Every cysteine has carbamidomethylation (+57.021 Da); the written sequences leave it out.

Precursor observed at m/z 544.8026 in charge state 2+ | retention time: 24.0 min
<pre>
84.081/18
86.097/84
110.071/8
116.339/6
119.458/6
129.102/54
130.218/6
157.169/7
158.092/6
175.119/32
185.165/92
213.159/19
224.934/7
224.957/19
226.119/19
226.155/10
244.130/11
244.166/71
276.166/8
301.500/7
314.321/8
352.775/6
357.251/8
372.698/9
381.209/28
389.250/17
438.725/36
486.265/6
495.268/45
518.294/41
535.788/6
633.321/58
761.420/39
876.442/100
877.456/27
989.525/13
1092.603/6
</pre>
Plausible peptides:
1) VLDKDELTR | 99%
Formula: C46H81N13O17; Share of listed intensity explained: 70%; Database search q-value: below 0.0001
What each peak is:
876.442	y7
185.165	a2
86.097	imm L/I
633.321	y5
495.268	y8++
518.294	y4
761.420	y6
438.725	y7++
175.119	y1
381.209	y6++
213.159	b2
84.081	imm K-NH3
389.250	y3
989.525	y8
244.130	internal DK
372.698	y6-NH3++
276.166	y2
486.265	y8-H2O++
158.092	y1-NH3

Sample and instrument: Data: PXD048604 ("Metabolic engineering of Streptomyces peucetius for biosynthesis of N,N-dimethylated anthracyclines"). Taxonomy: Streptomyces peucetius subsp. caesius. Enzyme: trypsin. Spectra were acquired by HCD fragmentation; the instrument was Q Exactive HF.